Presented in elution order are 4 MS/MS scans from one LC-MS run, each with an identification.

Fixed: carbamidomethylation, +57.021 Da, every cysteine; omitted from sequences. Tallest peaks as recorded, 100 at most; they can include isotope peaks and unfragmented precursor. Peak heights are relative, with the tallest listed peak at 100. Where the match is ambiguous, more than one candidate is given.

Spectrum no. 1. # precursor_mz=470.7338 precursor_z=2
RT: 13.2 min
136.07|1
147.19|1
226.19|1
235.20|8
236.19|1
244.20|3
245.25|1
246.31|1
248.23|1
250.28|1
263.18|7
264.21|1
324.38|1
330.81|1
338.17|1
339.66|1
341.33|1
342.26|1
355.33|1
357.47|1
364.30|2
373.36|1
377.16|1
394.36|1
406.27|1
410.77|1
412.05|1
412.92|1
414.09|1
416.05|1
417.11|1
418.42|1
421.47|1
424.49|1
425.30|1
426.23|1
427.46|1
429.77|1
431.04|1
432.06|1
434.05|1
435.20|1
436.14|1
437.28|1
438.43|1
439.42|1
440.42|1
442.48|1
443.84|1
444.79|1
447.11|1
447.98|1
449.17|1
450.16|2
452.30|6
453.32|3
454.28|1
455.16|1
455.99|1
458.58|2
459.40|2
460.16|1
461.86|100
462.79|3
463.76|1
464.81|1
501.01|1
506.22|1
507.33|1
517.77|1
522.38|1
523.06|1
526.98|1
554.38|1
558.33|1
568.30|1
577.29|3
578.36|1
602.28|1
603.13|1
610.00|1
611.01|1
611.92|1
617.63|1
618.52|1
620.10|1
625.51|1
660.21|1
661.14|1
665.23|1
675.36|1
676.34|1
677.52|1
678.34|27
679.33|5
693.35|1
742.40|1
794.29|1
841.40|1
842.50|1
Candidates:
#1 VYTAEETK	probable
Calculated monoisotopic mass: 939.4549 Da
Explained peaks: a2 = 235.20, b2 = 263.18, prec-H2O++ = 461.86, y5 = 577.29, y5 isotope = 578.36, y6 = 678.34, y6 isotope = 679.33

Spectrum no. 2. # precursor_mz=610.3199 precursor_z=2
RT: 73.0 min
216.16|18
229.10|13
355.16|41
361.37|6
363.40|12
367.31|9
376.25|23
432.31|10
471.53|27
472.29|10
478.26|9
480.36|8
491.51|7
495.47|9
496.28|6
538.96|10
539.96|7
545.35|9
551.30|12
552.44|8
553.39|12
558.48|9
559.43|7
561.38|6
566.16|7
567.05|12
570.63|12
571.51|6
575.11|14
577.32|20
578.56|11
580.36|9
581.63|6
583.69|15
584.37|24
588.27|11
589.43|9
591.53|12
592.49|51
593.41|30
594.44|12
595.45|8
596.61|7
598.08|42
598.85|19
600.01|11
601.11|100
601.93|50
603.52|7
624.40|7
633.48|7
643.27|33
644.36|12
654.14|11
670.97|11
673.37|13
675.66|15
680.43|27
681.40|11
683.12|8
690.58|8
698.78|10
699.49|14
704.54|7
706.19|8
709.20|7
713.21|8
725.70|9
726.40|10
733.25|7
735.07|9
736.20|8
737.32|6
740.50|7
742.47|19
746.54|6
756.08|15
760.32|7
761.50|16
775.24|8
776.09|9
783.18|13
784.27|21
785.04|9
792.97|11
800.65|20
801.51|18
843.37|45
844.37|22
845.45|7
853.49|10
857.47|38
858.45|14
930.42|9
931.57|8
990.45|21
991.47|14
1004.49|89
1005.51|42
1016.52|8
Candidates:
#1 SKFDVYLYGK	secure
Calculated monoisotopic mass: 1218.6285 Da
Explained peaks: b2 = 216.16, y3 = 367.31, b4 = 478.26, y4 = 480.36, y9++ = 567.05, b5 = 577.32, prec-H2O++ = 601.11, y5 = 643.27, y5 isotope = 644.36, b6 = 740.50, y6 = 742.47, b7 = 853.49, y7 = 857.47, y7 isotope = 858.45, y8 = 1004.49, y8 isotope = 1005.51, b8 = 1016.52

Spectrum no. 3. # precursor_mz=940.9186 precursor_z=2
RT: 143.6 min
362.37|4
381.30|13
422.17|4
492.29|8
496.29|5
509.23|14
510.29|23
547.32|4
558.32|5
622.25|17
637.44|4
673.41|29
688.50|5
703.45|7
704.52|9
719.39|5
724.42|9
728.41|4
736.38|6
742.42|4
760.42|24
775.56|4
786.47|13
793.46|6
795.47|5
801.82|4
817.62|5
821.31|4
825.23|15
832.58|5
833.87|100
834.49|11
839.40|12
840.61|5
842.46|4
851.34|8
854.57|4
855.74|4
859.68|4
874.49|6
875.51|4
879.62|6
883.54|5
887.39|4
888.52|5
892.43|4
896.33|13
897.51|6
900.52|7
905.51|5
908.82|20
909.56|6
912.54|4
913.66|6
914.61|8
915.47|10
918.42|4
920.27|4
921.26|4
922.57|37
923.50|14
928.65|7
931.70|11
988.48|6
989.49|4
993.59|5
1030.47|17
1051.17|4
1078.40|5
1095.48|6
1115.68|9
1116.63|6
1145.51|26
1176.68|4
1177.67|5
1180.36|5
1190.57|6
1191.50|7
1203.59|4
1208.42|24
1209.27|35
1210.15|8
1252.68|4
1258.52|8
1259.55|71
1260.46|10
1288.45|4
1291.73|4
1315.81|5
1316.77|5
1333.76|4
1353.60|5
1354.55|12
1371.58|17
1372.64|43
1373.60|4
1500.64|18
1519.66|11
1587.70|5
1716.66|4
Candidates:
#1 DVFM(ox)LNDDELYESFK	secure
Calculated monoisotopic mass: 1879.8186 Da
Explained peaks: y3 = 381.30, y4-H2O = 492.29, b4 = 509.23, y4 = 510.29, b5 = 622.25, y5 = 673.41, b6-NH3 = 719.39, b6 = 736.38, y12++ = 760.42, y6 = 786.47, y13++ = 833.87, b7 = 851.34, y14++ = 883.54, y7 = 915.47, prec-H2O++ = 931.70, y8 = 1030.47, b9-NH3 = 1078.40, b9 = 1095.48, y9 = 1145.51, b10-H2O = 1190.57, b10-NH3 = 1191.50, b10 = 1208.42, y10 = 1259.55, y10 isotope = 1260.46, b11-H2O = 1353.60, b11-NH3 = 1354.55, b11 = 1371.58, y11 = 1372.64, y11 isotope = 1373.60, b12 = 1500.64, y12 = 1519.66, b13 = 1587.70, b14-H2O = 1716.66

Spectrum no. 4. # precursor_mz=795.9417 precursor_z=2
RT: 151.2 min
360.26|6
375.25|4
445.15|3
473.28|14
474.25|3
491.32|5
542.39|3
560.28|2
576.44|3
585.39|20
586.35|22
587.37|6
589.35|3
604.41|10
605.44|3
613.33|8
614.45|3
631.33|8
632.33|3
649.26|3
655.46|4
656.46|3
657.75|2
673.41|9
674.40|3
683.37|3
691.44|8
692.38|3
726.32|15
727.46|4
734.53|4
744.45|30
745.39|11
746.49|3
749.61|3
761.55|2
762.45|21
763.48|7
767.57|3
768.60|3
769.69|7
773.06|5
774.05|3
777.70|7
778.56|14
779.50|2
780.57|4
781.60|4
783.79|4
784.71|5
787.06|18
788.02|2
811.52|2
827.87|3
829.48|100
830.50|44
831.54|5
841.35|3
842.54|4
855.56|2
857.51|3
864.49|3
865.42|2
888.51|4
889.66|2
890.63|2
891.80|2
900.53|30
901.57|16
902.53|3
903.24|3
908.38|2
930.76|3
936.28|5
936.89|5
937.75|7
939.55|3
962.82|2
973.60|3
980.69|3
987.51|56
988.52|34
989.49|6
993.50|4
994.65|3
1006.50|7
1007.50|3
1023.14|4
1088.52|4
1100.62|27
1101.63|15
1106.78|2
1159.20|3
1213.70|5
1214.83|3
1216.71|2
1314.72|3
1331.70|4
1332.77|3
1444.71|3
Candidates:
#1 EFTILSAPFPLDLK	secure
Calculated monoisotopic mass: 1589.8705 Da
Explained peaks: b3-H2O = 360.26, y3 = 375.25, b4-H2O = 473.28, b4 = 491.32, a5 = 576.44, y5 = 585.39, b5-H2O = 586.35, b5 = 604.41, b5 isotope = 605.44, b6-H2O = 673.41, b6-H2O isotope = 674.40, b6 = 691.44, b6 isotope = 692.38, b7-H2O = 744.45, b7-H2O isotope = 745.39, b7 = 762.45, b7 isotope = 763.48, prec-H2O++ = 787.06, y7-H2O = 811.52, y7 = 829.48, y7 isotope = 830.50, y8 = 900.53, y8 isotope = 901.57, y9 = 987.51, y9 isotope = 988.52, b9 = 1006.50, b9 isotope = 1007.50, y10 = 1100.62, y10 isotope = 1101.63, y11 = 1213.70, y11 isotope = 1214.83, b11 = 1216.71, b12 = 1331.70, b12 isotope = 1332.77, b13 = 1444.71

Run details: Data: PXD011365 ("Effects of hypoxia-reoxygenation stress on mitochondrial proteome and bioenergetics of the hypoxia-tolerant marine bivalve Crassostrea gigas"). The sample comes from Magallana gigas. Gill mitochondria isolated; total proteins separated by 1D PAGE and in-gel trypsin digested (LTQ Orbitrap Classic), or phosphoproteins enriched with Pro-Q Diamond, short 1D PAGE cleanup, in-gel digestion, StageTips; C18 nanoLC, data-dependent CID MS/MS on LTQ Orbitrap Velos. The peptides result from digestion with trypsin. Precursor fragmentation: CID. Low-resolution MS/MS; allow 0.5 m/z on fragment masses.